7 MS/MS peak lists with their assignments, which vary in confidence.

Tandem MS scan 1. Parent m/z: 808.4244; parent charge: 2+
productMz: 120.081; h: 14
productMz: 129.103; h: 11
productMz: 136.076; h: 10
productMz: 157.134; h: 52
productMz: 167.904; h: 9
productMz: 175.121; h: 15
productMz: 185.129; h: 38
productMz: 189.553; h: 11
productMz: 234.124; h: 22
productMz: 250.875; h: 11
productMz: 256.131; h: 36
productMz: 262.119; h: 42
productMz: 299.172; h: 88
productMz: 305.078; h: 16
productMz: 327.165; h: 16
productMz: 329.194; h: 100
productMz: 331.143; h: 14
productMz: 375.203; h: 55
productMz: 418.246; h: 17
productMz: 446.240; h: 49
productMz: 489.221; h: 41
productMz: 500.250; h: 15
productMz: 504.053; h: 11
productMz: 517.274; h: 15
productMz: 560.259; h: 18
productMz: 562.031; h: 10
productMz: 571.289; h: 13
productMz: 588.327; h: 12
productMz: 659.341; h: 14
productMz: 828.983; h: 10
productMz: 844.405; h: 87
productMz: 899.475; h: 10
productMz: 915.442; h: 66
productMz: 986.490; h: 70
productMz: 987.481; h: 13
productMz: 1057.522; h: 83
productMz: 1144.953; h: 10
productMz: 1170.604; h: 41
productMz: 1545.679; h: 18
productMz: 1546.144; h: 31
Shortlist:
1) AINFLAAAGQVAC[Carbamidomethyl]PGR	99%
Formula: C70H114N22O20S | Error: +2.6 ppm | Protein: Uncharacterized protein (SMACR_12863, A0A8S8ZQX2) | Residues: 104-119
Identified fragments:
- 120.081: imm F
- 157.134: a2
- 175.121: y1
- 185.129: b2
- 234.124: int NF-CO
- 262.119: int NF
- 299.172: b3
- 329.194: y3
- 331.143: int VAC[Carbamidomethyl]
- 375.203: int INF
- 418.246: a4
- 446.240: b4
- 489.221: y4
- 560.259: y5
- 659.341: y6
- 844.405: y8
- 915.442: y9
- 986.490: y10
- 1057.522: y11
- 1170.604: y12

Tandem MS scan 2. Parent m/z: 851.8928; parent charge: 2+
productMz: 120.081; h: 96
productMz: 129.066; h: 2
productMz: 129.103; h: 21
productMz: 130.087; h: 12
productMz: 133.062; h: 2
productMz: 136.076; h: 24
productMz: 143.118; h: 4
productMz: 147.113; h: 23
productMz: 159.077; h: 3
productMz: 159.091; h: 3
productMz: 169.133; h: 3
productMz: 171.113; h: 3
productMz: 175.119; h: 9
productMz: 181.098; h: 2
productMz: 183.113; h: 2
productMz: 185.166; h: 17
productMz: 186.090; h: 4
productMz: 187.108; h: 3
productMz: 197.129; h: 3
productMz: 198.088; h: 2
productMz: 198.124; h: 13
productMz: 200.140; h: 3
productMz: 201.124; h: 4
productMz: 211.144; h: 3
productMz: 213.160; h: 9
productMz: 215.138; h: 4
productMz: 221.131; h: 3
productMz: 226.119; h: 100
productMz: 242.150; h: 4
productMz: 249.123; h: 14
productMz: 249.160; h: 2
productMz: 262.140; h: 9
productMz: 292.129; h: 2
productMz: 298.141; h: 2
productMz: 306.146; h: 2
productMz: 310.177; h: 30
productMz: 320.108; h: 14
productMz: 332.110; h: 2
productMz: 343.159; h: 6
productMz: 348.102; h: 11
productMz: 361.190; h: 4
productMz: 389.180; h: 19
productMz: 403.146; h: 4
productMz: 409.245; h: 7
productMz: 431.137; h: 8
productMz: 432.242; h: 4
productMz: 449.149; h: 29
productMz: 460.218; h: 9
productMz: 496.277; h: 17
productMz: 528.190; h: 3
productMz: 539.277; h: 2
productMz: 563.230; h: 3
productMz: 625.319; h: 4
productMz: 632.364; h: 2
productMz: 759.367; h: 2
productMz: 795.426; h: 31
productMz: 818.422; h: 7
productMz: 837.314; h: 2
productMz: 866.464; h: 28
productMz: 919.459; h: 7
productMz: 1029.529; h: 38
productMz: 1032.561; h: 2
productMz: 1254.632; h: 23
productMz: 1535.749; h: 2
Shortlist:
1) C[Pyro-carbamidomethyl]GFTPQYAGLESVYK	70%
Identified fragments:
- 120.081: imm F
- 129.066: int AG
- 129.103: y1-H2O
- 130.087: y1-NH3
- 136.076: imm Y
- 143.118: int GL-CO
- 147.113: y1
- 171.113: int GL
- 187.108: int SV
- 198.124: int PQ-CO
- 221.131: int FT-CO
- 226.119: int PQ
- 242.150: int AGL
- 249.123: int FT
- 292.129: int QY
- 306.146: int GFT
- 310.177: y2
- 320.108: a3
- 348.102: b3
- 389.180: int PQY
- 409.245: y3
- 431.137: b4-H2O
- 449.149: b4
- 460.218: int PQYA
- 496.277: y4
- 528.190: b5-H2O
- 625.319: y5
- 795.426: y7
- 866.464: y8
- 1029.529: y9
- 1254.632: y11

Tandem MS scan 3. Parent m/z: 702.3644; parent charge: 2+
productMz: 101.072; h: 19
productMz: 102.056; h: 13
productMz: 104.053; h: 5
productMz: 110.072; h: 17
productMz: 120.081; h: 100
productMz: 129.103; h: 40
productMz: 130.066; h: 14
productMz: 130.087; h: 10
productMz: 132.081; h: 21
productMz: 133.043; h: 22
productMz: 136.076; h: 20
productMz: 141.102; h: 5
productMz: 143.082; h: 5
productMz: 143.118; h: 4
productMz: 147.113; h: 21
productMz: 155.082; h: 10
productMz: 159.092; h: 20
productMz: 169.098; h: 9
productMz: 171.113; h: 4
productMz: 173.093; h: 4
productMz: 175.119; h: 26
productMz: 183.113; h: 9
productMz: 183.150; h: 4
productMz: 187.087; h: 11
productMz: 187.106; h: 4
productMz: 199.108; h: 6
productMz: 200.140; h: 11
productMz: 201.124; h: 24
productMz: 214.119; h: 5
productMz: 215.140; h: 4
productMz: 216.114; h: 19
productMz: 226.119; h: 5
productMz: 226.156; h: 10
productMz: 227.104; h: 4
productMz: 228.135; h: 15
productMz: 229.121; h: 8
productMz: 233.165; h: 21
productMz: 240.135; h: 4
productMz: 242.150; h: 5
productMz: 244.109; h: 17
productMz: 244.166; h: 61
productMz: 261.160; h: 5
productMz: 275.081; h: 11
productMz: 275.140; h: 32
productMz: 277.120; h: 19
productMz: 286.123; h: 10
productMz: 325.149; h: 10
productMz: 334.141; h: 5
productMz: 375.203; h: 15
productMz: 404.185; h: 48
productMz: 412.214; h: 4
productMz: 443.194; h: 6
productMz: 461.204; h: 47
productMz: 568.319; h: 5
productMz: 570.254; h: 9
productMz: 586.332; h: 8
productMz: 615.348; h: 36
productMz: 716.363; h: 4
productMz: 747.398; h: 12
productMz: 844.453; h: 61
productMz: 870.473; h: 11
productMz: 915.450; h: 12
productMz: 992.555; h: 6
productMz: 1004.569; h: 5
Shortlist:
1) [Formyl]-VFEGVPPPYDKK	90%
Formula: C67H98N14O19 | Error: +0.7 ppm | Protein: 60S ribosomal protein L16 (SMACR_03924, A0A8S9A469) | Residues: 106-117
Identified fragments:
- 102.056: imm E
- 120.081: imm F
- 129.103: y1-H2O
- 130.087: y1-NH3
- 136.076: imm Y
- 147.113: y1
- 275.140: b2
- 334.141: int FEG
- 404.185: b3
- 443.194: b4-H2O
- 461.204: b4
- 570.254: int PPPYD
- 747.398: y6
- 844.453: y7

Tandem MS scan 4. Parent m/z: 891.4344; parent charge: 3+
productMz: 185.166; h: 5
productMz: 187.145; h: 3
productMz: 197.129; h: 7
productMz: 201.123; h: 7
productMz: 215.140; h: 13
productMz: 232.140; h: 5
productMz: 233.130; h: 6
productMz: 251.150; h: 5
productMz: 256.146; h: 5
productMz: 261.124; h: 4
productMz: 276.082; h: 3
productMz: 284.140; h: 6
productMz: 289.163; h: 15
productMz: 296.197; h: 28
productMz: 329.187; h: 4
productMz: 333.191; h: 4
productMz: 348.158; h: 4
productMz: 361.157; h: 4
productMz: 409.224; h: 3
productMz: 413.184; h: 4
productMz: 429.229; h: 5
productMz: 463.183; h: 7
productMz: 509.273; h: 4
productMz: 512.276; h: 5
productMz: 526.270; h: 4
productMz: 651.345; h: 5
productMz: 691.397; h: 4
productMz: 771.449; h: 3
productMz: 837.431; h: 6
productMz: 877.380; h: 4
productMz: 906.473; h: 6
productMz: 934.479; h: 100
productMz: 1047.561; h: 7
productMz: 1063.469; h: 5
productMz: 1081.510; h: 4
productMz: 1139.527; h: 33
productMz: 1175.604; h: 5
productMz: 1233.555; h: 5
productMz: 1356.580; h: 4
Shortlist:
1) LHNVQVNTPYSDEGALPWELYAR	90%
Formula: C121H178N32O37 | Error: -8.1 ppm | Protein: K Homology domain-containing protein (SMACR_06322, A0A8S9A2Y0) | Residues: 495-517
Identified fragments:
- 233.130: int PY-CO
- 251.150: b2
- 256.146: int PW-CO
- 261.124: int PY
- 284.140: int PW
- 409.224: y3
- 413.184: int PWE
- 463.183: int PYSD
- 651.345: y5
- 691.397: b6
- 837.431: y6
- 906.473: b8
- 934.479: y7
- 1047.561: y8
- 1175.604: y10

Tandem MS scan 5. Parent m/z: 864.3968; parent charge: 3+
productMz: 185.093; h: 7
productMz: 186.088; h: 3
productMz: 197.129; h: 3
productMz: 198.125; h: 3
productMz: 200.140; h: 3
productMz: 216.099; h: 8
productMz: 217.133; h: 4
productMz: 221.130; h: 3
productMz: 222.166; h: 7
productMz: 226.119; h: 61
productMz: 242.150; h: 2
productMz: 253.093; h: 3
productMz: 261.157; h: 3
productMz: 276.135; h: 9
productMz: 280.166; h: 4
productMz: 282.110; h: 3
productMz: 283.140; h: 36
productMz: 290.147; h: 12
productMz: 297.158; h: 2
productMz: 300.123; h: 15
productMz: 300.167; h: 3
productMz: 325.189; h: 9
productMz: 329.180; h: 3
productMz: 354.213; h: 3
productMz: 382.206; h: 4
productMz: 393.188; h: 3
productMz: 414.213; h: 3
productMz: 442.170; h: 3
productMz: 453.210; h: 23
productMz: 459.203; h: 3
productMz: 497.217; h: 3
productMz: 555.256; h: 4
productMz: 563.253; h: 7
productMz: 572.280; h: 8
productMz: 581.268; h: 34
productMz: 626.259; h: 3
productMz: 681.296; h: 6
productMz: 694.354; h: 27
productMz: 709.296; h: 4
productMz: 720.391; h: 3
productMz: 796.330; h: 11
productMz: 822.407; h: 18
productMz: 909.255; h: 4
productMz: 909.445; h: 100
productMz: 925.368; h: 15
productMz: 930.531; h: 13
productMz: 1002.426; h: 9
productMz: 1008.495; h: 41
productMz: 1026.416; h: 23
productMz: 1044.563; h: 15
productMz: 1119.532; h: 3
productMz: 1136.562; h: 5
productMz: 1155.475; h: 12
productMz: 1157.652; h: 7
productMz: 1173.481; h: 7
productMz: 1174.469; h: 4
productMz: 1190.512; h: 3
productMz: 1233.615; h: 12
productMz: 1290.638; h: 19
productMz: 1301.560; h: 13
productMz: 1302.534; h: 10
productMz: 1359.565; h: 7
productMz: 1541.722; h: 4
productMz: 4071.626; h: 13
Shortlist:
1) [Formyl]-VGDPFHDETFQGPQVSQLQYDR	85%
Formula: C114H163N31O39 | Error: -1.5 ppm | Protein: Aldehyde dehydrogenase (SMACR_08869, A0A8S8ZEQ2) | Residues: 329-350
Identified fragments:
- 185.093: b2
- 186.088: int QG
- 198.125: int PQ-CO
- 216.099: int SQ
- 226.119: int PQ
- 242.150: int QL
- 253.093: int HD
- 276.135: int FQ
- 282.110: b3-H2O
- 283.140: int QGP
- 290.147: y2
- 300.123: b3
- 325.189: int PQV
- 329.180: int SQL
- 382.206: int GPQV
- 453.210: y3
- 497.217: int DPFH
- 563.253: y4-H2O
- 581.268: y4
- 626.259: int PFHDE
- 681.296: b6
- 694.354: y5
- 796.330: b7
- 822.407: y6
- 909.445: y7
- 925.368: b8
- 1008.495: y8
- 1026.416: b9
- 1119.532: y9-NH3
- 1136.562: y9
- 1155.475: b10-H2O
- 1173.481: b10
- 1233.615: y10
- 1290.638: y11
- 1301.560: b11

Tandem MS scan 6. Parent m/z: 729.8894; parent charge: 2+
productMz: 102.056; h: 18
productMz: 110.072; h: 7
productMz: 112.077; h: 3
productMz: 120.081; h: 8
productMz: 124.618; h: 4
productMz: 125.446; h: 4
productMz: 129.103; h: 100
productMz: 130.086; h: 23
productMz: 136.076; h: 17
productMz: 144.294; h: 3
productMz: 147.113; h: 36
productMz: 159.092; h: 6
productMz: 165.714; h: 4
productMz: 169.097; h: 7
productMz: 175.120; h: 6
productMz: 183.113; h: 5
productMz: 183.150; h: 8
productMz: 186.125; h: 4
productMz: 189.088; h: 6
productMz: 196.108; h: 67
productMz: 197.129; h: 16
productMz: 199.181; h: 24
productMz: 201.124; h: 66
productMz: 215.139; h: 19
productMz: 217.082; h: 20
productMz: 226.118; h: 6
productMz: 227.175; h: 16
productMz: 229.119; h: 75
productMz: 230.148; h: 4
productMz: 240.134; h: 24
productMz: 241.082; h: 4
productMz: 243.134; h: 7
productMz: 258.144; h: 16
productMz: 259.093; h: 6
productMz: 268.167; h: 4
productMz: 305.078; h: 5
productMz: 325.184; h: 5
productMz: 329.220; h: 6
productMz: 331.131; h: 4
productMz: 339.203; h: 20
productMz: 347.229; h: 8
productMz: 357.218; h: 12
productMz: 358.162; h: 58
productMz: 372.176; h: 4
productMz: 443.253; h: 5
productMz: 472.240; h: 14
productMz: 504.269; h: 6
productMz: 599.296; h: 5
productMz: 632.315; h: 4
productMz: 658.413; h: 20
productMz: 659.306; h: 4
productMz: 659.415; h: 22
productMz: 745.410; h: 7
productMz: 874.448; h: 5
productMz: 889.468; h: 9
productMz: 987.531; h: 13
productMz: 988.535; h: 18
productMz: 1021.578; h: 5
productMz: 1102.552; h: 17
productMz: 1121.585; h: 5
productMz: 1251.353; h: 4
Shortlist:
1) [Formyl]-TKVDLELQDLEK	75%
2) T[Formyl]KVDLELQDLEK	10%
Protein: ATP synthase subunit d, mitochondrial (SMACR_01321, A0A8S8ZZT6) | Residues: 108-119
Identified fragments for the first candidate:
- 102.056: a1
- 129.103: y1-H2O
- 130.086: y1-NH3
- 147.113: y1
- 230.148: a2
- 240.134: b2-H2O
- 258.144: b2
- 329.220: a3
- 339.203: b3-H2O
- 357.218: b3
- 358.162: int DLE
- 472.240: b4
- 504.269: y4
- 632.315: y5
- 745.410: y6
- 874.448: y7
- 987.531: y8
- 1102.552: y9

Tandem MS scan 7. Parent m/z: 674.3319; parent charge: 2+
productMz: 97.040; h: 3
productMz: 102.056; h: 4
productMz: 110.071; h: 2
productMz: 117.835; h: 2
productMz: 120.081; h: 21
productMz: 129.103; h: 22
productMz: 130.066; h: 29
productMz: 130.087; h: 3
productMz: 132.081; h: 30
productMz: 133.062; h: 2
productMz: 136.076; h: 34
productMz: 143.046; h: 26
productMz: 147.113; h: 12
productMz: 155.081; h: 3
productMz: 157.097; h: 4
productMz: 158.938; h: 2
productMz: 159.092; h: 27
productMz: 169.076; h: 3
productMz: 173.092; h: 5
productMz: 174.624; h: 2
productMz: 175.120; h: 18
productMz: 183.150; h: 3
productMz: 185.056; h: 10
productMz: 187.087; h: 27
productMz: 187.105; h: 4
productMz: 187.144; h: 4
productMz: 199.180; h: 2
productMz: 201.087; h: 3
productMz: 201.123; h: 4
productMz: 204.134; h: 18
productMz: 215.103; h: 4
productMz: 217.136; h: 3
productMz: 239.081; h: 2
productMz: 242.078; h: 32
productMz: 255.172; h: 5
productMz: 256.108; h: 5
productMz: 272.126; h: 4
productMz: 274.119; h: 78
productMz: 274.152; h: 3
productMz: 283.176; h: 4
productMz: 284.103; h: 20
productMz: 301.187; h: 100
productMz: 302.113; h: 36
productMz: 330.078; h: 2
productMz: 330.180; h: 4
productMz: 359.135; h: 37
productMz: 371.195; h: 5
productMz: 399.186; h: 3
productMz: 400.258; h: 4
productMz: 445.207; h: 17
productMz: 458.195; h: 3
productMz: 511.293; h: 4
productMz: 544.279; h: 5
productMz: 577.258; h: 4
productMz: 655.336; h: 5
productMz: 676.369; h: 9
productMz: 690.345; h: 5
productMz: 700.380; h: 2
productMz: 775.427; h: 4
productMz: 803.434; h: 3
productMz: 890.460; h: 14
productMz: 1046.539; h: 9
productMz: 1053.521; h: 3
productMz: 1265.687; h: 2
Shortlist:
1) DWGVDVFT[Formyl]VPGK	90%
Formula: C63H90N14O19 | Error: -1.1 ppm | Protein: Bifunctional ligase/repressor BirA (birA, P06709) | Residues: 45-56
Identified fragments:
- 120.081: imm F
- 129.103: y1-H2O
- 130.087: y1-NH3
- 147.113: y1
- 155.081: int PG
- 157.097: int GV
- 159.092: imm W
- 187.105: y2-NH3
- 204.134: y2
- 215.103: int VD
- 272.126: int GVD
- 274.119: a2
- 283.176: y3-H2O
- 284.103: b2-H2O
- 301.187: y3
- 302.113: b2
- 359.135: b3
- 371.195: int GVDV
- 400.258: y4
- 458.195: b4
- 511.293: y5-H2O
- 676.369: y6
- 775.427: y7
- 890.460: y8
- 1046.539: y10

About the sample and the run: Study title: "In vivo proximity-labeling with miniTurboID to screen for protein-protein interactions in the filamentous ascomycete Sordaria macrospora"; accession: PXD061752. The origin of the sample is Sordaria macrospora. Mycelium grown 3 days in BMM, biotin pulse; lysis, Strep-Tactin affinity capture of biotinylated proteins, SDS-PAGE, in-gel trypsin digestion, C18 StageTips; nanoLC C18 on Q Exactive HF, data-dependent top10 HCD; MaxQuant LFQ. Proteolysis: trypsin. The measurements were made on Q Exactive HF. Where isotope peaks gave a fragment's charge, it was converted to its singly charged m/z.